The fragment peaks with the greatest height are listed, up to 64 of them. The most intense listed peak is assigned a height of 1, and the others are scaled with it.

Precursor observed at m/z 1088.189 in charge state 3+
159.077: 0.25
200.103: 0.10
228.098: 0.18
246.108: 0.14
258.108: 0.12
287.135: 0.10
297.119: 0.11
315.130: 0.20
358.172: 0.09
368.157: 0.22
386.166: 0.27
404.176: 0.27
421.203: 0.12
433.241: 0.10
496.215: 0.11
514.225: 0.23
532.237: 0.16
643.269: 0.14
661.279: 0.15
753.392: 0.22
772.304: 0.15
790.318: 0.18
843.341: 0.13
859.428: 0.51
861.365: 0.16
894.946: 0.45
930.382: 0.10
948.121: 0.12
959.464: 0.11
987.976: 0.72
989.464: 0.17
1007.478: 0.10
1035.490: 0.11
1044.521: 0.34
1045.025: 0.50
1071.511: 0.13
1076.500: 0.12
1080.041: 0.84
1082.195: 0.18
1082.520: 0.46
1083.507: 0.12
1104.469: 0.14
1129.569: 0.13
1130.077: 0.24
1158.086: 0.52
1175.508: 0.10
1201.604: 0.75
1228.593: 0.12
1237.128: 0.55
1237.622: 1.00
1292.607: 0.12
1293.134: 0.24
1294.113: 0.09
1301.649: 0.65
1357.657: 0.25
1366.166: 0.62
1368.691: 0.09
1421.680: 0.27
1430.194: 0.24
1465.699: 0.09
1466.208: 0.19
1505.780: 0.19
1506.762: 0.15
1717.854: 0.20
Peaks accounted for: b(2) = 159.077, AQ internal = 200.103, b(3)-H2O = 228.098, b(3) = 246.108, QE internal = 258.108, SAQ internal = 287.135, b(4)-H2O = 315.130, b(5)-H2O = 386.166, b(5) = 404.176, y(4) = 433.241, b(6)-H2O = 514.225, b(6) = 532.237, b(7)-H2O = 643.269, b(7) = 661.279, y(13)^2+ = 753.392, b(8)-H2O = 772.304, b(8) = 790.318, b(9)-H2O = 843.341, y(15)^2+ = 859.428, b(9) = 861.365, y(16)^2+ = 894.946, b(10)-H2O = 930.382, y(17)^2+ = 959.464, y(18)^2+ = 987.976, y(19)^2+ = 1044.521, y(19)^2+ iso1 = 1045.025, y(20)-NH3^2+ = 1071.511, y(20)^2+ = 1080.041, parent-H2O^3+ = 1082.195, parent-NH3^3+ = 1082.520, b(12) = 1104.469, y(21)^2+ = 1129.569, y(21)^2+ iso1 = 1130.077, y(22)^2+ = 1158.086, b(13) = 1175.508, y(23)^2+ = 1201.604, y(24)-NH3^2+ = 1228.593, y(24)^2+ = 1237.128, y(24)^2+ iso1 = 1237.622, y(25)-NH3^2+ = 1293.134, y(25)^2+ = 1301.649, y(26)-NH3^2+ = 1357.657, y(26)^2+ = 1366.166, y(27)-NH3^2+ = 1421.680, y(27)^2+ = 1430.194, y(28)^2+ = 1465.699, y(28)^2+ iso1 = 1466.208, y(13) = 1505.780, y(15) = 1717.854
Proposed peptides: {"TGSSAQEEASGVALGEAPDHSYESLRVTSAQK": "confident, 99%"}
Modifications: none | Chemical formula: C135H216N40O54 | Explained intensity: 88% | Backbone bonds with an ion: 18 of 31 | Species: Homo sapiens | Order not shown by the fragments: T1-G2, P18-D19, H20-T28, S29-K32

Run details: The sample is from Homo sapiens. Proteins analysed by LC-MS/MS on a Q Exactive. Experimental condition: method: Q Exactive, LC-MS/MS. Fragmented using HCD.